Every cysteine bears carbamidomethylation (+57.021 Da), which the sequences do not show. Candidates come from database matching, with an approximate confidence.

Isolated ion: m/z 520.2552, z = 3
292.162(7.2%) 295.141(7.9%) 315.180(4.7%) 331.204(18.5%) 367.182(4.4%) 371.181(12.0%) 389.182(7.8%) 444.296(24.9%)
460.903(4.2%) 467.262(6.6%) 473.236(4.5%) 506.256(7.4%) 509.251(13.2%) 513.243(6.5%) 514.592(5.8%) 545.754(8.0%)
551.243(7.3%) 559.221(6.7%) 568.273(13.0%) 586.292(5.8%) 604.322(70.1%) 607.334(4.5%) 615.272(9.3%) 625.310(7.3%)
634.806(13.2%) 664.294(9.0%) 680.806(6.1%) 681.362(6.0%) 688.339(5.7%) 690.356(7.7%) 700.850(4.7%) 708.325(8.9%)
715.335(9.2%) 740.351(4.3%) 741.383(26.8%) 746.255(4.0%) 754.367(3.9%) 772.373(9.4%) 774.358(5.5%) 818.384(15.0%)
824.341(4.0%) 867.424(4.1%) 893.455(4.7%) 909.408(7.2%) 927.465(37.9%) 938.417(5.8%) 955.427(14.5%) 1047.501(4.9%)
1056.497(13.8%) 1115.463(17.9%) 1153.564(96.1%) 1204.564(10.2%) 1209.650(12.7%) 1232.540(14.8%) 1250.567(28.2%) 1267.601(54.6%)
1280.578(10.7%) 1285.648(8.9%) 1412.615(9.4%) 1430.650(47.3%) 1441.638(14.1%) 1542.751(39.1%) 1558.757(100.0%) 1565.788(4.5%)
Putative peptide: KYNPT(+27.99)WHCIVGR (fairly confident)
PTMs: formylation on T5 | Formula: C70H103N21O18S | Calculated monoisotopic mass: 1557.7511 Da | Precursor mass error: -4.7 ppm | Cleavages seen: 9 of 11 | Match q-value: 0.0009 | Precursor neutral mass: 1557.744 Da
Ion assignments: prec 1558.757, y9 1153.564, y5 604.322, y10 1267.601, y11 1430.650, y7 927.465, y10-17 1250.567, y6 741.383, y4 444.296, y3 331.204, b8 1115.463, b6 818.384, b7 955.427, y8 1056.497, y9-18^2 568.273, b5-17 615.272, b3-17 389.182, y10-18^2 625.310, b2 292.162, b7-17 938.417, prec-17^3 514.592

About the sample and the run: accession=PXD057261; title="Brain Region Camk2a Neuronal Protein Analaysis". In terms of species, the sample is from Mus musculus. Sample conditions: extract: BONCAT-labelled protein enrichment (DBCO beads). The peptides come from proteins digested with trypsin. The spectra were recorded on timsTOF Pro.